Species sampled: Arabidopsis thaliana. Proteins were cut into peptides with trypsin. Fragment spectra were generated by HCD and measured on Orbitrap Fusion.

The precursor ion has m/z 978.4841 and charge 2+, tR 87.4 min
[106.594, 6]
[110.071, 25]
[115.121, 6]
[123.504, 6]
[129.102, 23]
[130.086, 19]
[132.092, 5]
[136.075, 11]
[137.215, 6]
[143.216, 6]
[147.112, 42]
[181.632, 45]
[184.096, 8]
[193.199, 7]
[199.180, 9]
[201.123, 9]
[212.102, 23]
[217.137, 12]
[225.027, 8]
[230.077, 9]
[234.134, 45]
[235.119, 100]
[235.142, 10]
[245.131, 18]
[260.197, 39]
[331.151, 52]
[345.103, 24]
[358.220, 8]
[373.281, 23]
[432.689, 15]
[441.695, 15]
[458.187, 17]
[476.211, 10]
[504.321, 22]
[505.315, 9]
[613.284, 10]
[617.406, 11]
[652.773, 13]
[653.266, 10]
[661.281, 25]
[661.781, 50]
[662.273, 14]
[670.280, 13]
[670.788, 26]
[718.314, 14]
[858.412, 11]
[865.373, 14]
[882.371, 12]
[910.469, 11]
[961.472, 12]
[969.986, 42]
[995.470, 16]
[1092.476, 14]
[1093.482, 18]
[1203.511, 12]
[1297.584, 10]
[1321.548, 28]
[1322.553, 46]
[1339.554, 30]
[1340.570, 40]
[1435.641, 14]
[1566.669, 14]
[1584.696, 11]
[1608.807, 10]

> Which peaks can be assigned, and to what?
147.11: y1 +K, 260.20: y2 +I, 373.28: y3 +L, 504.32: y4 +M, 617.41: y5 +I, 235.12: b2 +HP, 441.70: b8(2+), 995.47: b9 +L, 1339.55: b12 +DND, 670.28: b12(2+), 129.10: y1-18, 130.09: y1-17, 331.15: b3-18, 432.69: b8-18(2+), 1092.48: b10-18, 1321.55: b12-18, 661.28: b12-18(2+), 718.31: b13-17(2+), 1566.67: b14-17, 212.10: internal PN, 217.14: internal IM-28, 230.08: internal DN, 245.13: internal IM, 345.10: internal DND, 458.19: internal LDND, 110.07: immonium H, 1093.48: b10-18 iso1

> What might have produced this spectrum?
HPNFNGNTLDNDIMLIK
Posterior probability: 99%
Also possible: -

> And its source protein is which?
Trypsin (P00761, Sus scrofa), residues 81 to 97.

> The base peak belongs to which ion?
Peak at m/z 235.119, assigned b2: the first 2 residues (HP), charge 1+.

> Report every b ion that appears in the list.
b2, b8, b9 and b12.

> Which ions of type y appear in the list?
y1, y2, y3, y4 and y5.